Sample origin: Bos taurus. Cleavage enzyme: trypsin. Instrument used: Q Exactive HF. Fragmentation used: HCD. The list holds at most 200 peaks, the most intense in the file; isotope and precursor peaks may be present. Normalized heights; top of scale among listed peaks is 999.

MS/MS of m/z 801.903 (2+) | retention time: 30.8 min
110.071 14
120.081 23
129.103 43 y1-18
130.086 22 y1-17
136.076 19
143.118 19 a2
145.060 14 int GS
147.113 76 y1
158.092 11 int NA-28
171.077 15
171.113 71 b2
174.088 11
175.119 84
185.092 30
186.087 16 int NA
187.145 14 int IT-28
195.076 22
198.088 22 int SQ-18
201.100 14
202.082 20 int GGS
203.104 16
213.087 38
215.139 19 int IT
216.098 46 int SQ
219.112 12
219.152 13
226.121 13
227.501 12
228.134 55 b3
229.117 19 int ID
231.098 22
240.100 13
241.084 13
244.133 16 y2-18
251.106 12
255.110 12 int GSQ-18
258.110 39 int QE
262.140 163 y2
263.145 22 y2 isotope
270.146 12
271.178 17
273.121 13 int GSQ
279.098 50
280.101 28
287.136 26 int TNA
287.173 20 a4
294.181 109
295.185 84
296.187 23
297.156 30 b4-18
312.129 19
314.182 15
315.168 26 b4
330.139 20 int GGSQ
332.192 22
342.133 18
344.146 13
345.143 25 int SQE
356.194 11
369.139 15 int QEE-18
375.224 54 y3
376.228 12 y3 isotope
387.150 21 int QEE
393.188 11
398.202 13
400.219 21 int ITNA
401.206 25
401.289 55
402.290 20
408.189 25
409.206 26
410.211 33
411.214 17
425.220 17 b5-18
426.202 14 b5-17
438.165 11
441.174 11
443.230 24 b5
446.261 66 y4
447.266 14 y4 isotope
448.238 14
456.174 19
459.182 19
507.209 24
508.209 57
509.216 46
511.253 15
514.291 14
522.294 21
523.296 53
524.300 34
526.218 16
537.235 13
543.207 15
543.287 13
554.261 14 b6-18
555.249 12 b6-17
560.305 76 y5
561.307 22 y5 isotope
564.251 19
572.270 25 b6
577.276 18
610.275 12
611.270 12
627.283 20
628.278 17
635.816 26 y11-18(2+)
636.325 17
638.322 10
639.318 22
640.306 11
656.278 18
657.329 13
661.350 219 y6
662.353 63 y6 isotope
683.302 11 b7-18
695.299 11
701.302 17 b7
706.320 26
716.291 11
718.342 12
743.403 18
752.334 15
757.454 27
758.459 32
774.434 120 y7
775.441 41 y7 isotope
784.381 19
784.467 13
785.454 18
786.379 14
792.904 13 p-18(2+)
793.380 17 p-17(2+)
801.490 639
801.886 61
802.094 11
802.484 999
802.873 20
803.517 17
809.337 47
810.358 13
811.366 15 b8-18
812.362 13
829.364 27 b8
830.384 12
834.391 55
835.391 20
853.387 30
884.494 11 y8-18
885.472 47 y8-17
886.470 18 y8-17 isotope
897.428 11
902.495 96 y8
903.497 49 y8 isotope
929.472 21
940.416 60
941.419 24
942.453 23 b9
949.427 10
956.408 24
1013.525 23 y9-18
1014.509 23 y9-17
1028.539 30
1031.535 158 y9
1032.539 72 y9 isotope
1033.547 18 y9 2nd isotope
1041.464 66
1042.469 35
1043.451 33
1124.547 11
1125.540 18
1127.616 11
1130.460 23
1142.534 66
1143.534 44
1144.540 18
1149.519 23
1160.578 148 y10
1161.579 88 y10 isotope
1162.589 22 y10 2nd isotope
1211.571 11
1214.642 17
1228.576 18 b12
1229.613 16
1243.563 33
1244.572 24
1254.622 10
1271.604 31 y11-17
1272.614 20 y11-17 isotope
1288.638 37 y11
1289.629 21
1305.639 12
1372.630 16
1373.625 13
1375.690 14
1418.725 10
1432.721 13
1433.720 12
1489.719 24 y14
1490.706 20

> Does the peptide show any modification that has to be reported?
No, none to report.

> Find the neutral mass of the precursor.
A neutral mass of 1601.791 Da follows from (m/z − 1.00728) × 2.

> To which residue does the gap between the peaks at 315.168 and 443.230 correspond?
The residue mass of glutamine (Q) is 128.059, which matches the gap of 128.062.

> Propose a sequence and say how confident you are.
* LGGSQEEQITNAIDK (99%)

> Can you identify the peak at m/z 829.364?
The peak at m/z 829.364 is the ion b8, which here means the first 8 residues (LGGSQEEQ), charge 1+.

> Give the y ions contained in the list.
y1, y2, y3, y4, y5, y6, y7, y8, y9, y10, y11 and y14.